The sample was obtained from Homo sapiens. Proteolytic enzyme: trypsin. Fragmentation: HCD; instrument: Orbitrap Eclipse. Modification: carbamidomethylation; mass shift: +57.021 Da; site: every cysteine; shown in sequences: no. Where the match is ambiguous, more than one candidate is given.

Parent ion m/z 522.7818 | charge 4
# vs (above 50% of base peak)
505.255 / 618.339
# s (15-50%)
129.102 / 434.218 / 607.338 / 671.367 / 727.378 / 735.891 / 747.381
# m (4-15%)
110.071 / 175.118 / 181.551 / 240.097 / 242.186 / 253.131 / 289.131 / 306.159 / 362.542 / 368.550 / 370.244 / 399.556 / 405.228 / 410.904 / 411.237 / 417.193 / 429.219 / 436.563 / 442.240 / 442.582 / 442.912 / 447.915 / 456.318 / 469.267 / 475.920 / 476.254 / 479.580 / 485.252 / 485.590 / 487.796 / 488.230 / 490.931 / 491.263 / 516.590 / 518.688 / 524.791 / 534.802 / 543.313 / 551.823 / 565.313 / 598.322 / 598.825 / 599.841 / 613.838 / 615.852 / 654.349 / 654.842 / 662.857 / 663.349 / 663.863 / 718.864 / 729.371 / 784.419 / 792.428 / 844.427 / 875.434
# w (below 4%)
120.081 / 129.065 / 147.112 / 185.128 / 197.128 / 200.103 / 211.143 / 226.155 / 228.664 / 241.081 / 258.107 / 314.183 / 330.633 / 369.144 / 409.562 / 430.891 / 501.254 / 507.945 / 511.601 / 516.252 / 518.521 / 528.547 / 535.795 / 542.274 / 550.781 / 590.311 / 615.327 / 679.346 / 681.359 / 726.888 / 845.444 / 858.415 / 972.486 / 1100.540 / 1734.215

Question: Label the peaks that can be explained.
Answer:
175.12 y1 +R
306.16 y2 +M
434.22 y3 +Q
505.26 y4 +A
253.13 y4++
618.34 y5 +L
747.38 y6 +E
875.43 y7 +Q
242.19 b2 +LK
370.24 b3 +Q
543.31 b9++
362.54 b9+++
607.34 b10++ +Q
405.23 b10+++
671.37 b11++ +Q
447.92 b11+++
735.89 b12++ +E
490.93 b12+++
792.43 b13++ +L
289.13 y2-NH3
417.19 y3-NH3
488.23 y4-NH3
729.37 y6-H2O
858.42 y7-NH3
429.22 y7-H2O++
534.80 b9-NH3++
598.83 b10-NH3++
662.86 b11-NH3++
726.89 b12-H2O++
727.38 b12-NH3++
518.52 p-NH3++++
185.13 int LA
200.10 int AQ
240.10 int QE-H2O
258.11 int QE
491.26 b12+++ isotope

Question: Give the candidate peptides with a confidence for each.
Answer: LKQKAKEMQQQELAQMR
Estimated probability: 0.99

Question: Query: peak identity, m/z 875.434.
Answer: The peak at m/z 875.434 comes from y7, that is, the last 7 residues (QELAQMR), charge 1+.

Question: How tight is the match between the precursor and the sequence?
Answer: +0.1 ppm, based on a calculated m/z of 522.7818.

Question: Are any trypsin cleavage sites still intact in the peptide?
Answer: missed=3; after K2, K4 and K6.

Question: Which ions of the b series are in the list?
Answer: b2, b3, b9, b10, b11, b12 and b13.